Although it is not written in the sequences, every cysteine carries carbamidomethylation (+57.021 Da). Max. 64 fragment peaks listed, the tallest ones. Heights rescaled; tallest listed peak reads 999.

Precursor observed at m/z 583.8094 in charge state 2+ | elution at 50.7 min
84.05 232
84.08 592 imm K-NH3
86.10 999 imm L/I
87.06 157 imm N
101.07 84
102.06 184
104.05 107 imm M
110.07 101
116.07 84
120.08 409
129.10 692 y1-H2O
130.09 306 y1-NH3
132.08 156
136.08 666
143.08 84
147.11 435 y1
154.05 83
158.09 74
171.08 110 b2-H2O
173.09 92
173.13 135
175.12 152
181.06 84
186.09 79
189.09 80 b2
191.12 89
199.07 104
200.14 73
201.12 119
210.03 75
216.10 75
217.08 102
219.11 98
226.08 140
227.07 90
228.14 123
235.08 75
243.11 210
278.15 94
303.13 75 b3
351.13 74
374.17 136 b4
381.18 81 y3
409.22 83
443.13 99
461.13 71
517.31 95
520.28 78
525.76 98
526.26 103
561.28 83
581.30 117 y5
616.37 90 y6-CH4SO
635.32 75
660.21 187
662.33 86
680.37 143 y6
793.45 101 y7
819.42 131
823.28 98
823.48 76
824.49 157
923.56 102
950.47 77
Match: STNALVSLSM(ox)K, high
Mods: oxidation on M10
Elemental formula: C48H87N13O18S
Calculated mass: 1165.6013 Da
Precursor mass error: +2.5 ppm
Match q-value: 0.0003
Source protein: Outer membrane lipoprotein carrier protein LolA (PBR_1471, D8DTI7)
Protein positions: 168-178
Species: Segatella baroniae
Neutral mass: 1165.604 Da
Order taken from the database: S1-T2, S7-L8, S9-M10

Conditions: The specimen is from Segatella baroniae B14. Sample details: strain: B14; material: cells; medium: M2-B. The proteins underwent trypsin digestion. Tandem mass spectra were obtained on Q Exactive HF by means of HCD fragmentation.